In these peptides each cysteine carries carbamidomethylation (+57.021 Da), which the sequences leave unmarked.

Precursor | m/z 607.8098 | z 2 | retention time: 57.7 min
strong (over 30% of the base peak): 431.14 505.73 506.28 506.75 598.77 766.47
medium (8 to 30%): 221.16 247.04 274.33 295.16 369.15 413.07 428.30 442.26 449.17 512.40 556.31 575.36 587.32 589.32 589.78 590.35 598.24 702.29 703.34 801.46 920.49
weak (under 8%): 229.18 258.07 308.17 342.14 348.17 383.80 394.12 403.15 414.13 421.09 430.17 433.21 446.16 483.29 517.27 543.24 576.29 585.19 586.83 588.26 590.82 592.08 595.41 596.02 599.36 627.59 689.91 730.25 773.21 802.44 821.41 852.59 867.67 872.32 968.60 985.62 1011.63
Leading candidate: MDTTPLNPVAR
Certainty: 99%
PTMs: none | Formula: C51H87N15O17S | Precursor mass error: -6.1 ppm | Intensity explained: 32% | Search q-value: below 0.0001 | Protein: Protein kinase domain-containing protein (AB1Y20_004822, A0AB34IY53) | Protein positions: 53-63 | Measured neutral mass: 1213.605 Da
Fragment matches: b_2 at 247.04, b_3 at 348.17, y_7^2+ at 383.80, a_4 at 421.09, b_4-H2O at 431.14, y_4 at 442.26, b_4 at 449.17, y_5 at 556.31, precursor-H2O^2+ at 598.77, y_7 at 766.47, b_7 at 773.21, y_9 at 968.60

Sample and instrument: organism=Prymnesium parvum. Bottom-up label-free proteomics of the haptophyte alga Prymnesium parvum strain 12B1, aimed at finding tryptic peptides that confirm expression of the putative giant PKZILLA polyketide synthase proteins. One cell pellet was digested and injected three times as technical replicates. Sample details: strain: 12B1; material: lyophilized cell pellet; extract: tryptic peptides (urea/SDS lysate). enzyme=trypsin. Run on Orbitrap Fusion, fragmented with CID. Fragment tolerance: 0.5 m/z.